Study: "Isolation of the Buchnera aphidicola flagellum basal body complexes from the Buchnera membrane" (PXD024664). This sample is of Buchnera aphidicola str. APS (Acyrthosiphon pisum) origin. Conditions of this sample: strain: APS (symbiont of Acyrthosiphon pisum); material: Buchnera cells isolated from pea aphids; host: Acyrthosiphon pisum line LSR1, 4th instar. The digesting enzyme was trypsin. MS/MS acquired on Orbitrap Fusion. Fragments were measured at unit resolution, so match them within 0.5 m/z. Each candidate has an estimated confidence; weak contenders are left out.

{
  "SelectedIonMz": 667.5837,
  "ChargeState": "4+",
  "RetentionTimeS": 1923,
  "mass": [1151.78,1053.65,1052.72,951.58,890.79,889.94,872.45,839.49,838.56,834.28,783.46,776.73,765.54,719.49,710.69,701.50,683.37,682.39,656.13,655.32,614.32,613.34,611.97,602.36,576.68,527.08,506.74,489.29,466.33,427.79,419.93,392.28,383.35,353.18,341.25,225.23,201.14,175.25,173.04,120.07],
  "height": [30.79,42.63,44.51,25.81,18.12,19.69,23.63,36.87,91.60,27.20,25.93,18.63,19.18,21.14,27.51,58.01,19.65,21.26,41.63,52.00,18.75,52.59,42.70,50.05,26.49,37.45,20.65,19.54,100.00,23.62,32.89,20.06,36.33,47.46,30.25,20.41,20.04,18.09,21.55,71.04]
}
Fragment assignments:
466.33 → b(4)
838.56 → y(7)
120.07 → imm(F)
701.50 → y(6)
613.34 → b(5)
655.32 → y(12)^2
602.36 → y(5)
353.18 → b(3)
1052.72 → y(9)
611.97 → y(11)^2
527.08 → y(9)^2
839.49 → y(7) iso1
419.93 → y(7)^2
1151.78 → y(10)
710.69 → y(13)-H2O^2
834.28 → y(15)^2
576.68 → y(10)^2
783.46 → b(7)-H2O
951.58 → y(8)
872.45 → b(8)
682.39 → b(6)-H2O
719.49 → y(13)^2
225.23 → b(2)
489.29 → y(4)
614.32 → b(5) iso1
776.73 → y(14)^2
175.25 → y(1)
Matches:
#1 HSQIFSTAEDNQSAVTIHVLQGER (prob. 0.99)
Modifications: none
Elemental formula: C113H179N35O40
Monoisotopic mass: 2666.3049 Da
Mass error: +0.3 ppm
Matched intensity: 76%
Precursor neutral mass: 2666.306 Da
Residues whose order the peaks leave open: H1-S2, S6-A8, Q21-E23